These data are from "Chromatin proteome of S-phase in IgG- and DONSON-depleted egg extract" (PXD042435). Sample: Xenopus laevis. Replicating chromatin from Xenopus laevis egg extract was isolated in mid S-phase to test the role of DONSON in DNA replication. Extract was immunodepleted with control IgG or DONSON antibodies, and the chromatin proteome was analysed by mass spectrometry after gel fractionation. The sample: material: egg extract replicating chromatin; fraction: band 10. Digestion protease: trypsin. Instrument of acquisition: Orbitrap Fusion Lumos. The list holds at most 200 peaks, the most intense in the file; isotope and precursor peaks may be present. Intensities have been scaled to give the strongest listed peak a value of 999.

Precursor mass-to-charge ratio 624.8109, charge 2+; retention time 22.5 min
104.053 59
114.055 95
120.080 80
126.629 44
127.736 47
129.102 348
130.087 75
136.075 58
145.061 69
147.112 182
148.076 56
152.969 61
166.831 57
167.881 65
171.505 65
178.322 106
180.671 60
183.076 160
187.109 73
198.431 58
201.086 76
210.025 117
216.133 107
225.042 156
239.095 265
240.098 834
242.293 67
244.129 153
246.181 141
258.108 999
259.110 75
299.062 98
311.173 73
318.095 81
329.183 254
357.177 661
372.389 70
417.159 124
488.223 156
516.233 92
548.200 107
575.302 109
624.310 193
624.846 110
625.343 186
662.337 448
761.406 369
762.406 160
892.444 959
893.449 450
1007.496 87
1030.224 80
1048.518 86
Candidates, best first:
1. [+42.0106]-ASGVMVSDDVVK: 99%
Chemical formula: C52H89N13O20S
Monoisotopic mass: 1247.6068 Da
Cleavages seen: 9 of 11
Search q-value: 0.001
Precursor neutral mass: 1247.607 Da
Order not fixed by the main ion series: D8-V10
Annotation:
104.05 → Imm-M
114.06 → b1
129.10 → y1-H2O
130.09 → y1-NH3
145.06 → int(SG)
147.11 → y1
183.08 → b2-H2O
187.11 → int(VS)
201.09 → b2
240.10 → b3-H2O
244.13 → int(SGV)
246.18 → y2
258.11 → b3
259.11 → b3 13C
318.10 → int(SDD)
329.18 → a4
357.18 → b4
417.16 → int(VSDD)
488.22 → b5
575.30 → y5
662.34 → y6
761.41 → y7
762.41 → y7 13C
892.44 → y8
893.45 → y8 13C